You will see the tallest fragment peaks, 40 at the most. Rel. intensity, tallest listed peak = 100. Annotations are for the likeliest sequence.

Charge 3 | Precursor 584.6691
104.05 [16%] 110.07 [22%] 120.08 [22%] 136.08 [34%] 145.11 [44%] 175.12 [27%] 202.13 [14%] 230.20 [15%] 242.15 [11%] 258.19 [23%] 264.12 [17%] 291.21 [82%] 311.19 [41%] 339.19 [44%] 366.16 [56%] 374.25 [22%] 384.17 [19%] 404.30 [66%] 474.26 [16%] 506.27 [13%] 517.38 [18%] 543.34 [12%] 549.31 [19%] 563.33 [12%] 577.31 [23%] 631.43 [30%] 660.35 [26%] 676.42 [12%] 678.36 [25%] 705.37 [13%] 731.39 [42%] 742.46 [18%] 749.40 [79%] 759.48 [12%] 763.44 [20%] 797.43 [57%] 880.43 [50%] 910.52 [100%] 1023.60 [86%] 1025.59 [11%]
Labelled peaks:
* 291.21 = y1
* 404.30 = y2
* 517.38 = y3
* 631.43 = y4
* 759.48 = y5
* 506.27 = b3
* 577.31 = b4
* 678.36 = b5
* 749.40 = b6
* 880.43 = b7
* 742.46 = y5-NH3
* 660.35 = b5-H2O
* 731.39 = b6-H2O
* 549.31 = a4
* 242.15 = int(LQ)
* 104.05 = imm(M)
* 136.08 = imm(Y)
* 145.11 = tag ion
Top hit: [iTRAQ4plex]-PTYATAMLQNLLK[iTRAQ4plex] - 99%
Mods: an iTRAQ 4-plex tag on the N-terminus and an iTRAQ 4-plex tag on K13
Elemental formula: C74[13C]6H134N18[15N]2O21S
Calculated mass: 1750.9895 Da
Share of listed intensity explained: 48%
Bonds covered: 10 of 12
Precursor neutral mass: 1750.985 Da
Order not shown by the fragments: P1-Y3

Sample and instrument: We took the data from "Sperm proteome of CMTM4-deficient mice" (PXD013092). Sample organism: Mus musculus. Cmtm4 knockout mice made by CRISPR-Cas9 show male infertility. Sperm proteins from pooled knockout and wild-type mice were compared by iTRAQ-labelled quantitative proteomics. Sample conditions: material: sperm; itraq mix: Cmtm4 knockout and wild type. Peptides were generated by digestion with trypsin. Instrument = Q Exactive.